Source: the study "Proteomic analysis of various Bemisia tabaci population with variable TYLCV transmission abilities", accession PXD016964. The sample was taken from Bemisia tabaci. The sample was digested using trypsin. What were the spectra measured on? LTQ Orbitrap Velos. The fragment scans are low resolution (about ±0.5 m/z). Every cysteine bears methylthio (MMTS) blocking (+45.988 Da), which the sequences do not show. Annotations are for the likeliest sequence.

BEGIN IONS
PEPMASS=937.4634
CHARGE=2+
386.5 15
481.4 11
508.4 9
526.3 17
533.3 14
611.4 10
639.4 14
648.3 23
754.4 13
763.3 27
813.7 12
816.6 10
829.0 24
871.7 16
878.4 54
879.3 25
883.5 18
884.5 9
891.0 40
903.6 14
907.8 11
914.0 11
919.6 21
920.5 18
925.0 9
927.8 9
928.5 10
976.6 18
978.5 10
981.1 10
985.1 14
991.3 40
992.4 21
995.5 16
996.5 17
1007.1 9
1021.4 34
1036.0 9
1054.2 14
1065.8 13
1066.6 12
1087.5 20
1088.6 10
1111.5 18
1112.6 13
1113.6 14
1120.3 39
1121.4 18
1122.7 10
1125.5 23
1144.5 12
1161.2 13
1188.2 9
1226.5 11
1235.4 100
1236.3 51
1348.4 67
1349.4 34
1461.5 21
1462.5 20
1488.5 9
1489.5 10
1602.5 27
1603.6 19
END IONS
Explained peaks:
533.3 → y4
648.3 → y5 +D
763.3 → y6 +D
878.4 → y7 +D
991.3 → y8 +L
1120.3 → y9 +E
1235.4 → y10 +D
1348.4 → y11 +L
1461.5 → y12 +L
816.6 → y14 2+ +GL
526.3 → b5
639.4 → b6 +L
754.4 → b7 +D
883.5 → b8 +E
996.5 → b9 +L
1111.5 → b10 +D
1226.5 → b11 +D
1488.5 → b13 +DF
1602.5 → b14 +N
978.5 → b9-H2O
611.4 → a6
928.5 → precursor-H2O 2+
879.3 → y7 isotope
884.5 → b8 isotope
992.4 → y8 isotope
1112.6 → b10 isotope
1121.4 → y9 isotope
1236.3 → y10 isotope
1349.4 → y11 isotope
1462.5 → y12 isotope
1489.5 → b13 isotope
1603.6 → b14 isotope
Matches:
1) LEGLLLDELDDDFNPR, secure
Modifications: none
Elemental formula: C82H128N20O30
Precursor error: +0.9 ppm
Cleavages seen: 12 of 15
Organism: Bemisia tabaci